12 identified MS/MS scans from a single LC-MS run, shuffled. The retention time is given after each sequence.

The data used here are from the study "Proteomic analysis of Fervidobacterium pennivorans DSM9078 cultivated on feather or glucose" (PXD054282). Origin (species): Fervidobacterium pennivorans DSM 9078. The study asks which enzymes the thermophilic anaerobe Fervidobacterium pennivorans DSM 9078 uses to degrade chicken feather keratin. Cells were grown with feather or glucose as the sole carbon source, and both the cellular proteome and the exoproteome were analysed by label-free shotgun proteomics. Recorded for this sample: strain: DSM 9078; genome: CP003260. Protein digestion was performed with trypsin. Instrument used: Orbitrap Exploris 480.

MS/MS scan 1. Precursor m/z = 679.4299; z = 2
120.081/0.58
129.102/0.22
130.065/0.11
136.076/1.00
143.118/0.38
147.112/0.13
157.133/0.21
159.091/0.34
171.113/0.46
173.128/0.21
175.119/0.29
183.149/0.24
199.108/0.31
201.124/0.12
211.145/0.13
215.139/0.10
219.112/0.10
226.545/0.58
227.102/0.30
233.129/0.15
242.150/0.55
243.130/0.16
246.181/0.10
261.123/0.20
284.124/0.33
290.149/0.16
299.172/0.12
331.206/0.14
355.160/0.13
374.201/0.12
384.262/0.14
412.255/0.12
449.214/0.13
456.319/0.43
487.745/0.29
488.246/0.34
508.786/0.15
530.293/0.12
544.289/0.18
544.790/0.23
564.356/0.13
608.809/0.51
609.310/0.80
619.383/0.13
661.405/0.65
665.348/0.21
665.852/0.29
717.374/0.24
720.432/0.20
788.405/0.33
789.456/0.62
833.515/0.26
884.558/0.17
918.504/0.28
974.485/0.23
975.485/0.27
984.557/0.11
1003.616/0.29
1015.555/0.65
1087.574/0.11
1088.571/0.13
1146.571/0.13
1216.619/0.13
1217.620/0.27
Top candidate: GIALGIITYPIVK
ID confidence: good, 90%
Other candidates: n/a
Ion assignments: y1-H2O = 129.102 | Imm-Y = 136.076 | a2 = 143.118 | y1 = 147.112 | b2 = 171.113 | b3 = 242.150 | y2 = 246.181 | a5 = 384.262 | b5 = 412.255 | y4 = 456.319 | y5 = 619.383 | y6 = 720.432 | y7 = 833.515 | y9 = 1003.616
Eluted at 91.8 min

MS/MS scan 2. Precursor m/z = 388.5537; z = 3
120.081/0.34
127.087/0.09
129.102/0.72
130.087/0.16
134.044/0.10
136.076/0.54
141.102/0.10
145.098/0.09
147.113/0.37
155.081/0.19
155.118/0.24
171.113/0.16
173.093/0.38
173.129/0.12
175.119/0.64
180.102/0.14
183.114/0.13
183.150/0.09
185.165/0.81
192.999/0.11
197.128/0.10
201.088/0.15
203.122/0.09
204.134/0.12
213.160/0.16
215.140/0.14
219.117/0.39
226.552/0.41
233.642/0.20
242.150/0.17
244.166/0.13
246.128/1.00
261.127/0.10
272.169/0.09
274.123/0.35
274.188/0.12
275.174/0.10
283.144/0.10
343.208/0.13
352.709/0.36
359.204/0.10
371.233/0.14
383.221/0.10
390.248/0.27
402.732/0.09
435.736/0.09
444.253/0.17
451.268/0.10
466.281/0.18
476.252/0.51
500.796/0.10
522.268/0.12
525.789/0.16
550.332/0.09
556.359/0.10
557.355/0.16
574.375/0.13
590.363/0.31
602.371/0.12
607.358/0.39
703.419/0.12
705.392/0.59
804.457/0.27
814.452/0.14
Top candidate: VIM[+15.9949]VDSISKR
ID confidence: firm, 99%
Other candidates: n/a
Ion assignments: y1 = 175.119 | a2 = 185.165 | b2 = 213.160 | y3 = 390.248 | y7^2+ = 402.732 | y8-CH4SO^2+ = 444.253 | y8^2+ = 476.252 | y5 = 590.363 | y6 = 705.392 | y7 = 804.457
Eluted at 26.9 min

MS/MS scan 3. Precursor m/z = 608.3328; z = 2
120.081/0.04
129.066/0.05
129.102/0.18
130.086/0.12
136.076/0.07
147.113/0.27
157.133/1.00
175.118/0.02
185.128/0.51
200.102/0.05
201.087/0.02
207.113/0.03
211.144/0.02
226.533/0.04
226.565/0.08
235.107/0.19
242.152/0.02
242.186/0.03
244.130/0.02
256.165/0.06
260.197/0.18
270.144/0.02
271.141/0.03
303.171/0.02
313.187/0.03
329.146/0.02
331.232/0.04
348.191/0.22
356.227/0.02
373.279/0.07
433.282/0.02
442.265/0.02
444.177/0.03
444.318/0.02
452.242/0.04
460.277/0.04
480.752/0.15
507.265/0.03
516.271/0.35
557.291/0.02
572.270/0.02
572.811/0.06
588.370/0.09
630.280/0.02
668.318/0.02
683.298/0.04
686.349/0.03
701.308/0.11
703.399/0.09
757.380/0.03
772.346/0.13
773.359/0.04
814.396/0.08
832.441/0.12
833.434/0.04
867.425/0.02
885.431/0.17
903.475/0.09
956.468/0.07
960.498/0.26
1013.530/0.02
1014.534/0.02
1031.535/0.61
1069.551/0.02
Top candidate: AIAGAEDKEAIK
ID confidence: firm, 99%
Other candidates: n/a
Ion assignments: int AG = 129.066 | y1-H2O = 129.102 | y1-NH3 = 130.086 | y1 = 147.113 | a2 = 157.133 | b2 = 185.128 | int AGA = 200.102 | int AE = 201.087 | y2-H2O = 242.186 | int DK = 244.130 | b3 = 256.165 | y2 = 260.197 | b4 = 313.187 | int AGAE = 329.146 | y3 = 331.232 | y4-H2O = 442.265 | y8^2+ = 452.242 | y4 = 460.277 | y9^2+ = 480.752 | y10-H2O^2+ = 507.265 | y10^2+ = 516.271 | y11^2+ = 572.811 | y5 = 588.370 | y6 = 703.399 | y7 = 832.441 | b9-H2O = 867.425 | b9 = 885.431 | y8 = 903.475 | b10 = 956.468 | y9 = 960.498 | y10-H2O = 1013.530 | y10-H2O M+1 = 1014.534 | y10 = 1031.535 | b11 = 1069.551
Eluted at 37.7 min

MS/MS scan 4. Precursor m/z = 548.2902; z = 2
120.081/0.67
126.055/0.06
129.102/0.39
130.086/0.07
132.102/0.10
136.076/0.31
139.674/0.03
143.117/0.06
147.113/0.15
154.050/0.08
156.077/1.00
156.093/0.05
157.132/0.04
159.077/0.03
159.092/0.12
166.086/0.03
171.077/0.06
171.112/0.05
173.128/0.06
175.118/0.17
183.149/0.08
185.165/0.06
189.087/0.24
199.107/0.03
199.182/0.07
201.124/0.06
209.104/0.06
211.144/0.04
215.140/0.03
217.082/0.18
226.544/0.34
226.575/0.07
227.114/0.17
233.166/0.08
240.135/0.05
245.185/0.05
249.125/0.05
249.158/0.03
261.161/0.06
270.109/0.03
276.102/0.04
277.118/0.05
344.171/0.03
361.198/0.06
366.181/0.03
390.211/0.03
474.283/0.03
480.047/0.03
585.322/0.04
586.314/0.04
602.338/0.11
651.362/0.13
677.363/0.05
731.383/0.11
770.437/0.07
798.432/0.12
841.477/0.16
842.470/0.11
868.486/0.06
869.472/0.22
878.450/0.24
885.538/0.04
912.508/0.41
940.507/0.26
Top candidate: RLSFFFAAH
ID confidence: good, 95%
Other candidates: n/a
Ion assignments: Imm-F = 120.081 | y1 = 156.077 | y2-H2O = 209.104 | y2 = 227.114 | int FFA = 366.181 | b5 = 651.362 | a6 = 770.437 | b6 = 798.432 | a7 = 841.477 | b7 = 869.472 | a8 = 912.508 | b8 = 940.507
Eluted at 68.1 min

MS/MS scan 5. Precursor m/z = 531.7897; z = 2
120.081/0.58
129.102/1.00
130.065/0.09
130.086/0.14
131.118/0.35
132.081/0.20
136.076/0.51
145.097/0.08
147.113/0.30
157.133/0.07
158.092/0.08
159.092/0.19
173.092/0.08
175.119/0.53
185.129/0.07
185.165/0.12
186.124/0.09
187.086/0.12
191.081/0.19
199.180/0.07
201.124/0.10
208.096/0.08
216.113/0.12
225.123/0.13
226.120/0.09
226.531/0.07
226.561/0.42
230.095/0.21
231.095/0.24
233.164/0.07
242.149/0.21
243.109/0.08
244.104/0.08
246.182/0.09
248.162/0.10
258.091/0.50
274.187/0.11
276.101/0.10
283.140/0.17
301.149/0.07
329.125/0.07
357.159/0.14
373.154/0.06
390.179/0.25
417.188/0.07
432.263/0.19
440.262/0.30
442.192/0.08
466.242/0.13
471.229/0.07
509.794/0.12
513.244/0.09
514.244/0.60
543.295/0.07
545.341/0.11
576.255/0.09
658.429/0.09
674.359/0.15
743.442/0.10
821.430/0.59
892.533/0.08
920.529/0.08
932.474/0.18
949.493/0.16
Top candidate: IQFNQWVK
ID confidence: firm, 99%
Other candidates: n/a
Ion assignments: Imm-F = 120.081 | y1-H2O = 129.102 | y1-NH3 = 130.086 | y1 = 147.113 | Imm-W = 159.092 | b2-NH3 = 225.123 | b2 = 242.149 | y2 = 246.182 | int QFN = 390.179 | y3 = 432.263 | y4-NH3 = 543.295 | int FNQW = 576.255 | y5 = 674.359 | y6 = 821.430 | y7-NH3 = 932.474 | y7 = 949.493
Eluted at 62.6 min

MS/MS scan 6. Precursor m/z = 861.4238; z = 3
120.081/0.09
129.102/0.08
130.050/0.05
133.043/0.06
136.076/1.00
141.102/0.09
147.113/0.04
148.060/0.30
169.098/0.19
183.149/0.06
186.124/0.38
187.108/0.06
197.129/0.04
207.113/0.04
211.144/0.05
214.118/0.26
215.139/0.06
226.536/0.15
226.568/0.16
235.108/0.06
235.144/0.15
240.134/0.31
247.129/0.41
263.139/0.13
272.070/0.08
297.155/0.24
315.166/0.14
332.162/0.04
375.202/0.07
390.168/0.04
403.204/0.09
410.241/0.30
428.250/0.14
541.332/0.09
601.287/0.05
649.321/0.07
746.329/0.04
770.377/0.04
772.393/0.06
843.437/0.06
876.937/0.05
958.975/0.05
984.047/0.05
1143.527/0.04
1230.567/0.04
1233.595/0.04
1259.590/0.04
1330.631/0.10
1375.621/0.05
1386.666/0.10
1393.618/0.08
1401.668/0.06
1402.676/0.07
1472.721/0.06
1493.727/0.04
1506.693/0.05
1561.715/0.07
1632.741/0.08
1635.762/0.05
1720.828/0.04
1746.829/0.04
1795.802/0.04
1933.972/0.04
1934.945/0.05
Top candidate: NVTLIC[+57.0215]AAGNESRPSLSYPAAYVE
ID confidence: firm, 99%
Other candidates: n/a
Ion assignments: y1-H2O = 130.050 | Imm-C(cam) = 133.043 | Imm-Y = 136.076 | int PA-CO = 141.102 | y1 = 148.060 | int PA = 169.098 | a2 = 186.124 | int TL-H2O = 197.129 | int AY-CO = 207.113 | b2 = 214.118 | int TL = 215.139 | int AY = 235.108 | int YV-CO = 235.144 | int PAA = 240.134 | y2 = 247.129 | int YV = 263.139 | b3-H2O = 297.155 | b3 = 315.166 | int YPA = 332.162 | b4-H2O = 410.241 | b4 = 428.250 | b5 = 541.332 | y6 = 649.321 | b7 = 772.393 | b8 = 843.437 | b17-H2O^2+ = 876.937 | b18-NH3^2+ = 958.975 | b11 = 1143.527 | b12 = 1230.567 | b13 = 1386.666
Eluted at 81.4 min

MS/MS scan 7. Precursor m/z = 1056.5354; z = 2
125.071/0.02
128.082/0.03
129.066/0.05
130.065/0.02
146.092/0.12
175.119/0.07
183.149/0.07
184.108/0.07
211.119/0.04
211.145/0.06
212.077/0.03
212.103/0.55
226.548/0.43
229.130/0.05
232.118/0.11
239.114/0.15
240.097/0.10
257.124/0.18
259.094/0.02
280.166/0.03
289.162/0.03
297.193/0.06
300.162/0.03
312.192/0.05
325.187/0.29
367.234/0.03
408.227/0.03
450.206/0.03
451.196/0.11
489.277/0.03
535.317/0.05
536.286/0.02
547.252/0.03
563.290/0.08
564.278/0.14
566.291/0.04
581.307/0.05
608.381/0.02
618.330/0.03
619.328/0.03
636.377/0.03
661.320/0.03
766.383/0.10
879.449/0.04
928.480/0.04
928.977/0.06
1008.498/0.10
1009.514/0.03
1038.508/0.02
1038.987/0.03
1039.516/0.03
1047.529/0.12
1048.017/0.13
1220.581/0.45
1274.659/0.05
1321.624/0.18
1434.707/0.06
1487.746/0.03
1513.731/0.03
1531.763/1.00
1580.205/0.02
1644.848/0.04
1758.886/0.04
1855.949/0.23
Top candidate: QQPNLPITPDEIAEEVYR
ID confidence: firm, 99%
Other candidates: n/a
Ion assignments: y1 = 175.119 | int LP-CO = 183.149 | int PN-CO = 184.108 | int LP = 211.145 | int PN = 212.103 | a2 = 229.130 | b2-H2O = 239.114 | b2-NH3 = 240.097 | b2 = 257.124 | int EE = 259.094 | int PIT = 312.192 | int PNL = 325.187 | b4-H2O = 450.206 | b4-NH3 = 451.196 | b5-H2O = 563.290 | b5-NH3 = 564.278 | y4 = 566.291 | b5 = 581.307 | y11^2+ = 661.320 | y6 = 766.383 | y7 = 879.449 | y16^2+ = 928.480 | y16^2+ M+1 = 928.977 | y8 = 1008.498 | precursor-H2O^2+ = 1047.529 | precursor-NH3^2+ = 1048.017 | y10 = 1220.581 | y11 = 1321.624 | y12 = 1434.707 | y13-H2O = 1513.731 | y13 = 1531.763 | y14 = 1644.848 | y15 = 1758.886 | y16 = 1855.949
Eluted at 92.9 min

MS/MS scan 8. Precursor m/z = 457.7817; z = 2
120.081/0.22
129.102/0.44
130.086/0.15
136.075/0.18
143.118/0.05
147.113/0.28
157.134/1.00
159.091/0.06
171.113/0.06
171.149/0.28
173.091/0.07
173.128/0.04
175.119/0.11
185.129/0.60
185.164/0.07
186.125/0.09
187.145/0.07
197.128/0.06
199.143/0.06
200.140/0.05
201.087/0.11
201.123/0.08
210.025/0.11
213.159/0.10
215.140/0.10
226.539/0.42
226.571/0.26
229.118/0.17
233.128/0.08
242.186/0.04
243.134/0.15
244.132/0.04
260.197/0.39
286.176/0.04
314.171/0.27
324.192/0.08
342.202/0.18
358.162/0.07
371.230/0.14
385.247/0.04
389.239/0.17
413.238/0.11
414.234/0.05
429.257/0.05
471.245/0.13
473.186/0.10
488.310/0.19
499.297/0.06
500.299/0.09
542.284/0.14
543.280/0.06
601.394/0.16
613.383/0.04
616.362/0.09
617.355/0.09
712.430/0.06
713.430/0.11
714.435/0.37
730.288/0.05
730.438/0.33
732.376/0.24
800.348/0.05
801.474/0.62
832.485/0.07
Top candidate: IAELVEIK
ID confidence: firm, 99%
Other candidates: n/a
Ion assignments: y1-H2O = 129.102 | y1-NH3 = 130.086 | y1 = 147.113 | a2 = 157.134 | int AE-CO = 173.091 | b2 = 185.129 | int LV-CO = 185.164 | int AE = 201.087 | int VE-CO = 201.123 | int LV = 213.159 | int EL-CO = 215.140 | int VE = 229.118 | y2-H2O = 242.186 | int EL = 243.134 | y2 = 260.197 | a3 = 286.176 | b3 = 314.171 | int ELV-H2O = 324.192 | int ELV = 342.202 | y3-H2O = 371.230 | y3 = 389.239 | int AELV = 413.238 | int ELVE = 471.245 | y4 = 488.310 | y5 = 601.394 | y6-H2O = 712.430 | y6 = 730.438 | y7 = 801.474
Eluted at 54.3 min

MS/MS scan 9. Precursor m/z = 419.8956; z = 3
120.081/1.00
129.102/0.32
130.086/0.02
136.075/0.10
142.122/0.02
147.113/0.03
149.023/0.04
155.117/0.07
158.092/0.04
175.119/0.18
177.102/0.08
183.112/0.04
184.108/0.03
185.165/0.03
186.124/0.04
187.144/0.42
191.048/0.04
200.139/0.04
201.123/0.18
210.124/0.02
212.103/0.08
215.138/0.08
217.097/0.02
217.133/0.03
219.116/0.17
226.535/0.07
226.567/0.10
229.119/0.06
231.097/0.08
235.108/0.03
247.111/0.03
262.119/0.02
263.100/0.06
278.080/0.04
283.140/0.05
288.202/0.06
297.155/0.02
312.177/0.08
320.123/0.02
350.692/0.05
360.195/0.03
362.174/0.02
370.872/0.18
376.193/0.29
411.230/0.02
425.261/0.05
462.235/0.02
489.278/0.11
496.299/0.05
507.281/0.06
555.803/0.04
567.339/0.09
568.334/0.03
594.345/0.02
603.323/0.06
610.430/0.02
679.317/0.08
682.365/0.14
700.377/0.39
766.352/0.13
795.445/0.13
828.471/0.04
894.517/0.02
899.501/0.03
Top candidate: FPNAKPWQ[+0.9840]IR
ID confidence: firm, 98%
Other candidates: n/a
Ion assignments: Imm-F = 120.081 | y1-NH3 = 158.092 | y1 = 175.119 | a2 = 217.133 | int PNA = 283.140 | y2 = 288.202 | y5^2+ = 350.692 | y9^3+ = 370.872 | y8^2+ = 507.281 | y9^2+ = 555.803 | y4 = 603.323 | y5 = 700.377 | y6 = 828.471 | y7 = 899.501
Eluted at 52.0 min

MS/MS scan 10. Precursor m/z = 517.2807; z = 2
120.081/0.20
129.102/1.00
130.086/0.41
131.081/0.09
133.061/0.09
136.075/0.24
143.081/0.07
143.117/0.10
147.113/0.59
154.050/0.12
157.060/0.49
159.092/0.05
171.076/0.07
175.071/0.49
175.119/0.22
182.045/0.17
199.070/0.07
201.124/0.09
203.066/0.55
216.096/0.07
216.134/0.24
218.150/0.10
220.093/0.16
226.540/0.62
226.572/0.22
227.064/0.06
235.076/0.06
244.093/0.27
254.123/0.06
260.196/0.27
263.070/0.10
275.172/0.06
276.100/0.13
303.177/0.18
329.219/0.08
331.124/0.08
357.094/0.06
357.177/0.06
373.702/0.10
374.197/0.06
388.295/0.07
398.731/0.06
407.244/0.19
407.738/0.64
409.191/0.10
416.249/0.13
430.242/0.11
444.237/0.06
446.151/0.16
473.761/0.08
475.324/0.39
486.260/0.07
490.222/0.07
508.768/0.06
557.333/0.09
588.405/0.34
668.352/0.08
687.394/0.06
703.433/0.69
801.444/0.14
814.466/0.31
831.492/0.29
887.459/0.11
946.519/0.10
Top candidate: SDQDLSKIK
ID confidence: firm, 99%
Other candidates: n/a
Ion assignments: y1-H2O = 129.102 | y1-NH3 = 130.086 | y1 = 147.113 | a2 = 175.071 | int LS = 201.124 | b2 = 203.066 | int DQ-CO = 216.096 | int SK = 216.134 | int DQ = 244.093 | y2 = 260.196 | int LSK = 329.219 | b3 = 331.124 | int QDL = 357.177 | y3 = 388.295 | y7-H2O^2+ = 407.244 | y7-NH3^2+ = 407.738 | y7^2+ = 416.249 | b4 = 446.151 | y8^2+ = 473.761 | y4 = 475.324 | precursor-NH3^2+ = 508.768 | y5 = 588.405 | y6 = 703.433 | y7-NH3 = 814.466 | y7 = 831.492 | y8 = 946.519
Eluted at 30.2 min

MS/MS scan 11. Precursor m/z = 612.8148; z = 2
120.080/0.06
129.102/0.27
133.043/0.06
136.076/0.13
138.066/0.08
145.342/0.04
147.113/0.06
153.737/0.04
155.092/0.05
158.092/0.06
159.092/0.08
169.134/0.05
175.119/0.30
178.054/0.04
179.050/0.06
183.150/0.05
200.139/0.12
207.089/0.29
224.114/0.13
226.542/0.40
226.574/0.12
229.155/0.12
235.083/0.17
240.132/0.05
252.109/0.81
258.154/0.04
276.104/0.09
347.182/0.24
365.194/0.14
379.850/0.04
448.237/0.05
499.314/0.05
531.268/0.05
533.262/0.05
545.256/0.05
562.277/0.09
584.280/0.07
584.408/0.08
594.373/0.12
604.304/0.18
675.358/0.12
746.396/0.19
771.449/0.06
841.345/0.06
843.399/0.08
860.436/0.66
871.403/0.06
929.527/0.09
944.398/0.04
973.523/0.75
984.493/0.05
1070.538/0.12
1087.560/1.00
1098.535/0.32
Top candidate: HNINALNSWR
ID confidence: firm, 99%
Other candidates: n/a
Ion assignments: y1-NH3 = 158.092 | Imm-W = 159.092 | y1 = 175.119 | a2 = 224.114 | b2-NH3 = 235.083 | b2 = 252.109 | b3-H2O = 347.182 | b3 = 365.194 | y4 = 562.277 | precursor-NH3^2+ = 604.304 | y5 = 675.358 | y6 = 746.396 | y7 = 860.436 | y8 = 973.523 | y9-NH3 = 1070.538 | y9 = 1087.560
Eluted at 37.3 min

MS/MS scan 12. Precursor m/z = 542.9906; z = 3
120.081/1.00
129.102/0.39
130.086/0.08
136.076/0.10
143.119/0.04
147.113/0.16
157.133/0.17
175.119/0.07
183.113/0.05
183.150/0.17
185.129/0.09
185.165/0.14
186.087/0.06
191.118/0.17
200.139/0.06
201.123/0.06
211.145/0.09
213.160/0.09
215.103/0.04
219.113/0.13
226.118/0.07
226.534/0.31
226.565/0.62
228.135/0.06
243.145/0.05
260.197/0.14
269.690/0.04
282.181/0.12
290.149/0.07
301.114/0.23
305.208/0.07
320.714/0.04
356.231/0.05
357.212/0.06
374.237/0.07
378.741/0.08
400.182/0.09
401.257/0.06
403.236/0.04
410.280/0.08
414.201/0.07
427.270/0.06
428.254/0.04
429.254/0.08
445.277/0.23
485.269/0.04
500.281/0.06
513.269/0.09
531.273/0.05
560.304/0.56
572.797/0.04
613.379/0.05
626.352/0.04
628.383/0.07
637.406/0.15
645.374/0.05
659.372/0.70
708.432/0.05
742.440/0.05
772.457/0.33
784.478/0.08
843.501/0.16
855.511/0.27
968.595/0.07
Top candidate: LNKPIAFALVDANIK
ID confidence: firm, 99%
Other candidates: n/a
Ion assignments: Imm-F = 120.081 | y1-H2O = 129.102 | y1-NH3 = 130.086 | y1 = 147.113 | int IA-CO = 157.133 | int PI-CO = 183.150 | int IA = 185.129 | int LV-CO = 185.165 | int AN = 186.087 | int AF-CO = 191.118 | a2 = 200.139 | int PI = 211.145 | int LV = 213.160 | int VD = 215.103 | int AF = 219.113 | b2 = 228.135 | int NK = 243.145 | y2 = 260.197 | int PIA = 282.181 | int AFA = 290.149 | int DAN = 301.114 | b3 = 356.231 | y3-NH3 = 357.212 | y3 = 374.237 | int VDAN = 400.182 | int IAFA = 403.236 | int KPIA = 410.280 | int DANI = 414.201 | y4-H2O = 427.270 | b8^2+ = 428.254 | y4 = 445.277 | y5 = 560.304 | b6 = 637.406 | y6 = 659.372 | y7 = 772.457 | b7 = 784.478 | y8 = 843.501 | b8 = 855.511 | b9 = 968.595
Eluted at 72.8 min